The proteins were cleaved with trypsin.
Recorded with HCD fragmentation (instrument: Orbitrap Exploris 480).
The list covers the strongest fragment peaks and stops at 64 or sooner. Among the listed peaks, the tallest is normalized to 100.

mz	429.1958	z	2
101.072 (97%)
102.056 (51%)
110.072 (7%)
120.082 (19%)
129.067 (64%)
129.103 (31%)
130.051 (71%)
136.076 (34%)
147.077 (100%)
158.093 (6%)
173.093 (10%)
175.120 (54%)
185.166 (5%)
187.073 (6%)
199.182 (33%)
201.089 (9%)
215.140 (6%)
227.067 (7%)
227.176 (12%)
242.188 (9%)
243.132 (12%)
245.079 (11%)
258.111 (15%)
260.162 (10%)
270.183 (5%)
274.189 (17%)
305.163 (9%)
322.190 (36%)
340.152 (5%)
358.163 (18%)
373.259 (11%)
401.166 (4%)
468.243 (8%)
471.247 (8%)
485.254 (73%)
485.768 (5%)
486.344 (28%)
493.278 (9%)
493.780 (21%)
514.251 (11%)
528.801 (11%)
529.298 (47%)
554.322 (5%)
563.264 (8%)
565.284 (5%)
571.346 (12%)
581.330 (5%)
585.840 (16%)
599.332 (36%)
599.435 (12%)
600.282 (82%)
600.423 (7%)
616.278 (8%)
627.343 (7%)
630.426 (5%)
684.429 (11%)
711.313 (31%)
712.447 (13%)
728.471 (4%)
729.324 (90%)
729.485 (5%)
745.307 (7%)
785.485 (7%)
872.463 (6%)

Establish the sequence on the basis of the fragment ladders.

Precursor at m/z 429.1958 and 2+, hence neutral mass 856.377 Da.

The y series is read from the C-terminus and starts from water plus a proton (19.018):
y1 175.120: +156.102 = R
y2 322.190: +147.070 = F
y3 485.254: +163.064 = Y
y4 600.282: +115.028 = D
y5 729.324: +129.042 = E
MH+ minus the last y ion: 128.06 = a gap (could be Q, or A + G, in either order)

From a start of one proton (1.007), the b ions read from the N-terminal end:
b? 129.067: +128.060 = a gap (could be Q, or A + G, in either order)
b? 258.111: +129.044 = E

That gives [gap 128.060]EDYFR; these steps do not settle the rest.

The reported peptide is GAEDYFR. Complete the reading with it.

128.060: GA, 128.059 by calculation
Calculated mass 856.372 Da; observed 856.377 Da.

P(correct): 98%
What each peak is: 101.072 -> a2, 102.056 -> Imm-E, 120.082 -> Imm-F, 129.067 -> b2, 136.076 -> Imm-Y, 158.093 -> y1-NH3, 173.093 -> internal AE-CO, 175.120 -> y1, 201.089 -> internal AE, 227.067 -> internal ED-H2O, 245.079 -> internal ED, 258.111 -> b3, 305.163 -> y2-NH3, 322.190 -> y2, 485.254 -> y3, 600.282 -> y4, 711.313 -> y5-H2O, 729.324 -> y5